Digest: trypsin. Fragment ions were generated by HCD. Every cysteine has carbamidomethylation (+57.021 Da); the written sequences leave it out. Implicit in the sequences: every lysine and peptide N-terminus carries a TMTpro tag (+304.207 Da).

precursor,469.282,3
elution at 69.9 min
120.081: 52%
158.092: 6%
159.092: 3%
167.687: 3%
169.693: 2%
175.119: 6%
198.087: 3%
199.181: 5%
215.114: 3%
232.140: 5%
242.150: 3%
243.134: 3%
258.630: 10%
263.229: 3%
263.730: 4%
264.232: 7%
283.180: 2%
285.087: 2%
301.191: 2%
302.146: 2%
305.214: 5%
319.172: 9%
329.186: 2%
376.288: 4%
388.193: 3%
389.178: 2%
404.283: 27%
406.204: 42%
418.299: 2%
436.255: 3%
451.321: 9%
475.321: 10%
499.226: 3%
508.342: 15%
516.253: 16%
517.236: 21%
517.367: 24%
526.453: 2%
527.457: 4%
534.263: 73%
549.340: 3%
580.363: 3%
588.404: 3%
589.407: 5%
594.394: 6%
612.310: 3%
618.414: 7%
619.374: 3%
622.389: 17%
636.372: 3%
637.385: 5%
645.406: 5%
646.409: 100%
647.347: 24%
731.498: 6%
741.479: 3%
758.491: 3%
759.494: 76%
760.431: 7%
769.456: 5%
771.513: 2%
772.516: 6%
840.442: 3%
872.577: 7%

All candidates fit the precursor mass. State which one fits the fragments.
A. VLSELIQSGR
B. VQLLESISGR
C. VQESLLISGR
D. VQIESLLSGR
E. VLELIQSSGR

E, i.e. VLELIQSSGR. b and y ions that find a matching peak: 5 for A, 4 for B, 4 for C, 4 for D and 12 for E.

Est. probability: 0.99
Fragment matches: 646.41 (b3); 759.49 (b4); 534.26 (y5); 406.20 (y4); 404.28 (b1); 647.35 (y6); 517.37 (b2); 517.24 (y5-NH3); 516.25 (y5-H2O); 258.63 (y5-H2O^2); 319.17 (y3); 760.43 (y7); 872.58 (b5); 618.41 (a3); 731.50 (a4); 175.12 (y1); 158.09 (y1-NH3); 232.14 (y2); 305.21 (whole tag); 376.29 (a1); 242.15 (internal IQ); 388.19 (y4-H2O); 215.11 (y2-NH3); 741.48 (b4-H2O); 243.13 (internal LE); 302.15 (y3-NH3); 389.18 (y4-NH3)